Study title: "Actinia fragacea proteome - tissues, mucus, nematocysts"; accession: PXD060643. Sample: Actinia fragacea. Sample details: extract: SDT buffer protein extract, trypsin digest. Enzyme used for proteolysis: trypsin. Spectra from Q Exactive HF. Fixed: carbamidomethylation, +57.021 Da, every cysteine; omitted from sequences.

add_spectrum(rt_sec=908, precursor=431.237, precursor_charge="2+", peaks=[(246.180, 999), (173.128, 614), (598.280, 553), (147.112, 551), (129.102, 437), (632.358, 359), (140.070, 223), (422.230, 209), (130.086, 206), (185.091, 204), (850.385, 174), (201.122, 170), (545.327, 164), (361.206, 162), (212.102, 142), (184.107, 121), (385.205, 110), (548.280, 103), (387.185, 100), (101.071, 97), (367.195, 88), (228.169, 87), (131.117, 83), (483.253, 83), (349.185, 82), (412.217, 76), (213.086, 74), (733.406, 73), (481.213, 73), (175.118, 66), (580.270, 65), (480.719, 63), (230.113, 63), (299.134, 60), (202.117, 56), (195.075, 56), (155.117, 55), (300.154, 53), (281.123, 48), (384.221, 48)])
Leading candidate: QTSIADVK, firm, 99%
Mods: none; Chemical formula: C36H64N10O14; Explained intensity: 76%; Neutral mass: 860.459 Da
Marked peaks:
| m/z | ion |
|---|---|
| 101.07 | a1 |
| 129.10 | y1-H2O |
| 130.09 | y1-NH3 |
| 147.11 | y1 |
| 173.13 | internal-SI-CO |
| 201.12 | internal-SI |
| 202.12 | a2 |
| 212.10 | b2-H2O |
| 213.09 | b2-NH3 |
| 228.17 | y2-H2O |
| 230.11 | b2 |
| 246.18 | y2 |
| 299.13 | b3-H2O |
| 300.15 | internal-IAD |
| 361.21 | y3 |
| 387.19 | internal-SIAD |
| 412.22 | b4-H2O |
| 422.23 | parent-H2O++ |
| 483.25 | b5-H2O |
| 545.33 | y5 |
| 598.28 | b6-H2O |
| 632.36 | y6 |
| 733.41 | y7 |